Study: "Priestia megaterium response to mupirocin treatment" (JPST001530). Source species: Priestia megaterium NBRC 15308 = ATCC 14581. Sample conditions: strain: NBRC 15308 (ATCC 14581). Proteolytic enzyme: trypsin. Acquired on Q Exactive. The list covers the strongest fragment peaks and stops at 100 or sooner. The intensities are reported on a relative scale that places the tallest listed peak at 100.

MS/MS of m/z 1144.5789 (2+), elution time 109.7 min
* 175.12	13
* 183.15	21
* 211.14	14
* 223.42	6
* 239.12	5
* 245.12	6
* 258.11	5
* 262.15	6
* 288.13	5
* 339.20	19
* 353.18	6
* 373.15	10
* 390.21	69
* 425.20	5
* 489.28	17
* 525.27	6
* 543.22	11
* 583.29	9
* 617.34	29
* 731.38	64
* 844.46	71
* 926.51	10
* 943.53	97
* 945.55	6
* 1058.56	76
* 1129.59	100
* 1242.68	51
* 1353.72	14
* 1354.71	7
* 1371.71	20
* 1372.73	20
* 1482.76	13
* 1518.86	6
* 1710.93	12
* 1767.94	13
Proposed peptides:
  STEGFGPLQELADVLNGAVGASR (almost certain, 99%)
PTMs: none
Matched intensity: 83%
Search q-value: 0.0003
From protein: Electron transfer flavodomain protein (BG04_1721, A0A0B6AJ22)
Protein's organism: Priestia megaterium
Order taken from the database: S1-Q9, G17-A18, G20-A21
Fragment annotation: y1+ at 175.12, internal PL-CO at 183.15, internal PL at 211.14, y2-NH3+ at 245.12, internal QE at 258.11, y2+ at 262.15, internal PLQ at 339.20, y4+ at 390.21, y5+ at 489.28, y7+ at 617.34, y8+ at 731.38, y9+ at 844.46, y10-NH3+ at 926.51, y10+ at 943.53, y11+ at 1058.56, y12+ at 1129.59, y13+ at 1242.68, y14+ at 1371.71, y15-NH3+ at 1482.76